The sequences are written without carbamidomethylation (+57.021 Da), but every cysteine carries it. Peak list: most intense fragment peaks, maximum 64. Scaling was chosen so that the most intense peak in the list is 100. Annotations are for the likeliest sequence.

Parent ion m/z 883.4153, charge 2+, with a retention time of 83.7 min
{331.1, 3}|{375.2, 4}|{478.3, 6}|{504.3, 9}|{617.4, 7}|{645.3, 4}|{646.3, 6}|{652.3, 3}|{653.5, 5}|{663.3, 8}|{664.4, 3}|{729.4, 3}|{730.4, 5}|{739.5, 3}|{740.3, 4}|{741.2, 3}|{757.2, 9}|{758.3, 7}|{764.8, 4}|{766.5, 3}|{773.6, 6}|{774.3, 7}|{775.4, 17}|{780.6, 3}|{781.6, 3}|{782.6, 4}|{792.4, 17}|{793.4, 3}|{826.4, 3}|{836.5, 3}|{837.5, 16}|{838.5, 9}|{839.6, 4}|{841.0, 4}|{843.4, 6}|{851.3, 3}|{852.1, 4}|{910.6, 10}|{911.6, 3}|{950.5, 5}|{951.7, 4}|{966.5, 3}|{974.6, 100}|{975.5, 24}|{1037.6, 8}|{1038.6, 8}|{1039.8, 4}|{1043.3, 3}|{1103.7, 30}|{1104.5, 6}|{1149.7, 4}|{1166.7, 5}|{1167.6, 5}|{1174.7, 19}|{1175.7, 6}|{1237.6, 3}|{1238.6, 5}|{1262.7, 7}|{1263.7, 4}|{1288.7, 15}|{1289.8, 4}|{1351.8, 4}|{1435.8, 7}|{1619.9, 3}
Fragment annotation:
974.6	y8
1103.7	y9
975.5	y8 M+1
1174.7	y10
792.4	b7
775.4	b7-NH3
1288.7	y11
504.3	y4
663.3	b6
1435.8	y12
774.3	b7-H2O
617.4	y5
1262.7	b11
478.3	b4
1175.7	y10 M+1
646.3	b6-NH3
1104.5	y9 M+1
730.4	y6
1289.8	y11 M+1
782.6	y13++
1149.7	b10
645.3	b6-H2O
375.2	y3
1263.7	b11 M+1
664.4	b6 M+1
1619.9	b14
793.4	b7 M+1
331.1	b3
Likeliest peptide: DSQFNAEPM[+15.9949]LIEDLK, 99%
Modifications: oxidation on M9; Elemental formula: C76H120N18O28S; Theoretical neutral mass: 1764.8240 Da; Error: -4.5 ppm; Protein's organism: Mesomycoplasma hyopneumoniae; Neutral mass: 1764.816 Da; Residues whose order the peaks leave open: D1-S2, P8-M9, D13-L14

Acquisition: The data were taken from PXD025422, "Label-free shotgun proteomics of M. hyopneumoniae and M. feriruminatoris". Species in the dataset: Mesomycoplasma hyopneumoniae 232 and Mycoplasma feriruminatoris. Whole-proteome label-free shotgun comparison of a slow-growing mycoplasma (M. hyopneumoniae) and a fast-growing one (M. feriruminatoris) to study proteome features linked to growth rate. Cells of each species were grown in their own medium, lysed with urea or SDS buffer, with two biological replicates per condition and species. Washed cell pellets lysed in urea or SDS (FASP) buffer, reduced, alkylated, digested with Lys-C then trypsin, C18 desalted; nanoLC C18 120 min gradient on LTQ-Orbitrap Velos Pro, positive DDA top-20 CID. Digestion enzyme: trypsin. Mass spectrometer: LTQ Orbitrap Velos. Fragmentation method: CID. MS2 resolution: low (0.5 m/z tolerance).